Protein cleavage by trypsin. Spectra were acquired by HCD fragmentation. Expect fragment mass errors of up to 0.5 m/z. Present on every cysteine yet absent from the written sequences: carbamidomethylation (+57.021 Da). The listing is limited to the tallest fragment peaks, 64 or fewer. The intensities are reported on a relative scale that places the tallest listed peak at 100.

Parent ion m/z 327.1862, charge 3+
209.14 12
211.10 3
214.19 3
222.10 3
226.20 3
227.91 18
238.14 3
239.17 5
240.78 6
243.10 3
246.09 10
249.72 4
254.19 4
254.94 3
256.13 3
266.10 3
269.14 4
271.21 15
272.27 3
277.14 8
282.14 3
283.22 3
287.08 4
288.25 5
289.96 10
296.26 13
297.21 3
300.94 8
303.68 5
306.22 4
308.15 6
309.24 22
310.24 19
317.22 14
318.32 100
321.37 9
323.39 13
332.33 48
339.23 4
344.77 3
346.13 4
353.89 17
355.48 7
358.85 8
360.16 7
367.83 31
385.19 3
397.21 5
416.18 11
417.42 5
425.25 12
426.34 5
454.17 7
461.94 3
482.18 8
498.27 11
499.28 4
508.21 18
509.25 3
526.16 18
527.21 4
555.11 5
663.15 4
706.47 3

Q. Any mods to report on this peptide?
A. No, none to report.

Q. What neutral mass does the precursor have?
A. 978.537 Da, i.e. (m/z − 1.00728) × 3.

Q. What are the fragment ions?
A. 243.10 -> a3, 246.09 -> y2, 271.21 -> b3, 317.22 -> y3, 321.37 -> precursor-18^3, 332.33 -> b7^2, 367.83 -> b8^2, 425.25 -> b5, 454.17 -> y4, 508.21 -> b6-18, 509.25 -> b6-18 13C, 526.16 -> b6, 527.21 -> b6 13C

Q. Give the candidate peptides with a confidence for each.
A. GGRPGTHAVK
Match probability: 99%

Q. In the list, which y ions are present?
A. y2, y3 and y4.

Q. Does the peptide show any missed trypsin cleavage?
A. None.

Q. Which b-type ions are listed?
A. b3, b5, b6, b7 and b8.

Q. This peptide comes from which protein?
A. Putative acyl-CoA dehydrogenase YdbM (ydbM, P96608), residues 136 to 145.